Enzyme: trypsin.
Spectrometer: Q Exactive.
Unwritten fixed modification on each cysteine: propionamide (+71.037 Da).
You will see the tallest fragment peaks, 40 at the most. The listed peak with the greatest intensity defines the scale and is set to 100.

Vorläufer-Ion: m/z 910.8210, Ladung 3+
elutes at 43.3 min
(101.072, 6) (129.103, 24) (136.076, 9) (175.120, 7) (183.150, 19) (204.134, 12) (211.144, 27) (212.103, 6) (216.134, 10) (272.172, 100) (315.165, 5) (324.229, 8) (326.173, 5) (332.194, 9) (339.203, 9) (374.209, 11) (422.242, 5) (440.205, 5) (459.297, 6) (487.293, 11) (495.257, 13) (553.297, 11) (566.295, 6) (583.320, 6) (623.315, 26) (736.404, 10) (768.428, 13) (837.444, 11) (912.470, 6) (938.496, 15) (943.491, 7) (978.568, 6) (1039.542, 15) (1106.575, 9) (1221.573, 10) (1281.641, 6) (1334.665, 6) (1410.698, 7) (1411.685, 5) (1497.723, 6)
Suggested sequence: SKPIDNLPLQTIENQTTTLGAYQGK - near certain, 99%
PTMs: none
Molecular formula: C119H196N32O41
Precursor mass error: +6.4 ppm
Cleavages seen: 14 of 24
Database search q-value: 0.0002
Explained peaks: 101.07: imm Q, 129.10: y1-H2O, 136.08: imm Y, 204.13: y2, 216.13: b2, 315.17: y3-NH3, 324.23: LPL internal, 326.17: PID internal, 332.19: y3, 339.20: PLQ internal, 495.26: y4, 553.30: PIDNL internal, 566.30: y5, 623.32: y6, 736.40: y7, 768.43: b7, 837.44: y8, 938.50: y9, 978.57: b9, 1039.54: y10, 1281.64: y12, 1410.70: y13